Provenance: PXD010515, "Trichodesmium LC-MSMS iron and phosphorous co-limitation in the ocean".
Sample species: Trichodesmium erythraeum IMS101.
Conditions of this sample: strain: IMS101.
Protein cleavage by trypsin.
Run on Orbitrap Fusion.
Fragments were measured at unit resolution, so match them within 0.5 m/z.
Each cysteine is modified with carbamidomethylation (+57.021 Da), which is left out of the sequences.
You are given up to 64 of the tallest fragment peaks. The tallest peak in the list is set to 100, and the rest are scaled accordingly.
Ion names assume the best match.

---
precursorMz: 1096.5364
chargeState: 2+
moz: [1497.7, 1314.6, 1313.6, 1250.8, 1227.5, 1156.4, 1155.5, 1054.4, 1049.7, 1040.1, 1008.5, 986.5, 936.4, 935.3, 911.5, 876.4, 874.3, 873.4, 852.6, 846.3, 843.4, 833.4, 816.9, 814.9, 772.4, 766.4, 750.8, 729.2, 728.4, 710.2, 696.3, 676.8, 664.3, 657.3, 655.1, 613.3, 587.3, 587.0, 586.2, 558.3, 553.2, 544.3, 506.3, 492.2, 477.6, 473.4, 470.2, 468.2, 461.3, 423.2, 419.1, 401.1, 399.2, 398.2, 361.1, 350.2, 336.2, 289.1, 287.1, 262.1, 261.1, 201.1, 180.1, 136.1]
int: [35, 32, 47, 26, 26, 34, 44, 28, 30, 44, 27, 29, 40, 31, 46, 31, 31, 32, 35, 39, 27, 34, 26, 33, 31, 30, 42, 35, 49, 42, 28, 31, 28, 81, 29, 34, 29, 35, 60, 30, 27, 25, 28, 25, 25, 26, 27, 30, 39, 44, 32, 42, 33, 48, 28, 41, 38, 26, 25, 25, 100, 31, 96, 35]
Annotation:
- imm Y, 136.1
- b2+, 261.1
- y3+, 423.2
- y4+, 586.2
- y5+, 657.3
- b7+, 766.4
- y6+, 772.4
- y7+, 935.3
- y18++, 1040.1
- y9+, 1155.5
- y9+ iso1, 1156.4
- y11+, 1313.6
- y11+ iso1, 1314.6
- y13+, 1497.7
Candidates:
1) IM[Oxidation]IGTYALSAGYYDAYYLK, probability 99%
Modifications: oxidation on M2
Formula: C104H150N20O30S
Precursor mass error: +1.6 ppm
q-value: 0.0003
From protein: Glutamyl-tRNA(Gln) amidotransferase subunit A (gatA, Q113L8)
Observed mass: 2191.058 Da
Order not shown by the fragments: I3-Y6, S9-A10, G11-Y12, Y17-K19